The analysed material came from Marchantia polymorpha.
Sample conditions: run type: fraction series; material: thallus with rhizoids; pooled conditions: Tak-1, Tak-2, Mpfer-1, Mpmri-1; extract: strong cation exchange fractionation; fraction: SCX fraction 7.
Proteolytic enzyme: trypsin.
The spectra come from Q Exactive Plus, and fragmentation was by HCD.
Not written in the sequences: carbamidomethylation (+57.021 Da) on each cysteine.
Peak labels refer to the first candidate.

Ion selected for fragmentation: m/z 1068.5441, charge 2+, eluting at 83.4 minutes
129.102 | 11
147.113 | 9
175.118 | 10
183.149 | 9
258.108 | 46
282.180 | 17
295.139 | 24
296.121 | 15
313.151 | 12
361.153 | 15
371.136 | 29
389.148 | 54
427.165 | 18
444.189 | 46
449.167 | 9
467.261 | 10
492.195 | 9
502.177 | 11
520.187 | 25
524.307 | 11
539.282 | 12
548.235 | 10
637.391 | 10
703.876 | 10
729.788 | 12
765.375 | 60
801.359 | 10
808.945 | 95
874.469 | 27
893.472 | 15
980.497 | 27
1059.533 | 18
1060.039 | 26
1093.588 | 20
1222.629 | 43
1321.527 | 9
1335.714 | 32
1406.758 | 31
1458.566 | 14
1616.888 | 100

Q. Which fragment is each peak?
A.
y1 +K 147.113
y5 539.282
y7 +PE 765.375
y8 +K 893.472
y9 +S 980.497
y10 +L 1093.588
y11 +E 1222.629
y12 +I 1335.714
y13 +A 1406.758
y13^2 703.876
y15 +PI 1616.888
y15^2 808.945
y16^2 +M 874.469
b3 +EGA 258.108
b4 +M 389.148
b5 +M 520.187
b8 +PIA 801.359
y1-18 129.102
b4-18 371.136
b5-18 502.177
a4 361.153
a5 492.195
prec-18^2 1059.533
internal PIA 282.180
internal PIAIE 524.307
internal PIAIEL 637.391
prec-18^2 iso1 1060.039

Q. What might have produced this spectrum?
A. EGAMMPIAIELSKPEGSTFK (99%)

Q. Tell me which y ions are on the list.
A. y1, y5, y7, y8, y9, y10, y11, y12, y13, y15 and y16.

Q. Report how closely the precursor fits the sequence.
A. With a calculated m/z of 1068.5394, the error comes to +4.4 ppm.